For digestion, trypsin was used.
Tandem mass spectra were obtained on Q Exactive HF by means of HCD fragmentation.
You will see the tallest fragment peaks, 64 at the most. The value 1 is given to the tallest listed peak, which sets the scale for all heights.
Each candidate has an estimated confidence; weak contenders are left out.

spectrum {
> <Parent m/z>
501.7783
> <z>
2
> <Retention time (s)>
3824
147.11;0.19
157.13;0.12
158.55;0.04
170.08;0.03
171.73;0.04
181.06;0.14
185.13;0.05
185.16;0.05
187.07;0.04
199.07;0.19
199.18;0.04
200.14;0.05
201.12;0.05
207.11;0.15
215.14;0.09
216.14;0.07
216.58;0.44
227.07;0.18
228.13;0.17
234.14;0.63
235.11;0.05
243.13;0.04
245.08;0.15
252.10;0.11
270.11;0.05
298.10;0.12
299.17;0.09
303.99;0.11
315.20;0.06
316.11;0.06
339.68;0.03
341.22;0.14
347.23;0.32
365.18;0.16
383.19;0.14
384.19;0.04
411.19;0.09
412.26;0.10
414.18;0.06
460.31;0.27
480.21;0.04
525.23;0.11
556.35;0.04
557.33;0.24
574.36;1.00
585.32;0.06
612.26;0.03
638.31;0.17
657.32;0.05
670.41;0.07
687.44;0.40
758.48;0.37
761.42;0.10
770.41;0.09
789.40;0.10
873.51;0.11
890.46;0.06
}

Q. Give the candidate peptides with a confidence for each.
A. EDALNLLSK
Confidence: 0.99

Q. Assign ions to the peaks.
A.
147.11,y1
157.13,int. AL-CO
185.13,int. AL
187.07,int. DA
200.14,int. LN-CO
201.12,int. LS
216.14,y2-H2O
227.07,b2-H2O
228.13,int. LN
234.14,y2
245.08,b2
298.10,b3-H2O
299.17,int. ALN
316.11,b3
341.22,int. LNL
347.23,y3
411.19,b4-H2O
412.26,int. ALNL
460.31,y4
525.23,b5-H2O
556.35,y5-H2O
557.33,y5-NH3
574.36,y5
638.31,b6-H2O
670.41,y6-NH3
687.44,y6
758.48,y7
873.51,y8